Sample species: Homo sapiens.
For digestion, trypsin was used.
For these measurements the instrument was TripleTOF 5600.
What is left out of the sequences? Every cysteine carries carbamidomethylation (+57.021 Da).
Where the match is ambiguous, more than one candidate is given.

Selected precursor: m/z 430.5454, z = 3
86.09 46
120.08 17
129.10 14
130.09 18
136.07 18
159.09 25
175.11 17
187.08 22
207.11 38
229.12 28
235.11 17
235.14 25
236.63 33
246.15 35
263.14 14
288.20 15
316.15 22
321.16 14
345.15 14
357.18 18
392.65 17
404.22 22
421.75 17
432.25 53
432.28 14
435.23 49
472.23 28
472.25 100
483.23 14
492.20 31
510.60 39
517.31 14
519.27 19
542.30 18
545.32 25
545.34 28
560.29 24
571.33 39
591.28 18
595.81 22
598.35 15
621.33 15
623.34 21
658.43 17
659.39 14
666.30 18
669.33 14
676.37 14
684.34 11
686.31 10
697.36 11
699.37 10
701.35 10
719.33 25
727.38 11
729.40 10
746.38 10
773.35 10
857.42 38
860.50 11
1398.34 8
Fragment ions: 246.15 [y2 +AR] | 472.25 [y4 +PE] | 236.63 [y4²⁺] | 571.33 [y5 +V] | 699.37 [y6 +Q] | 235.11 [b2 +FS] | 492.20 [b4 +QE] | 591.28 [b5 +V] | 719.33 [b6 +Q] | 519.27 [y9-H2O²⁺] | 345.15 [b3-H2O] | 207.11 [a2] | 357.18 [int(QEV)]
Candidates, best first: {"FSQEVQVPEAR": "90%"}
Theoretical neutral mass: 1288.6412 Da
Explained intensity: 30%
Bond coverage: 6 of 10
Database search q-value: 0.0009
Protein: Ribonucleoside-diphosphate reductase subunit M2 B (RRM2B, Q7LG56)
Residues: 111-121
Taxon: Homo sapiens
Measured neutral mass: 1288.614 Da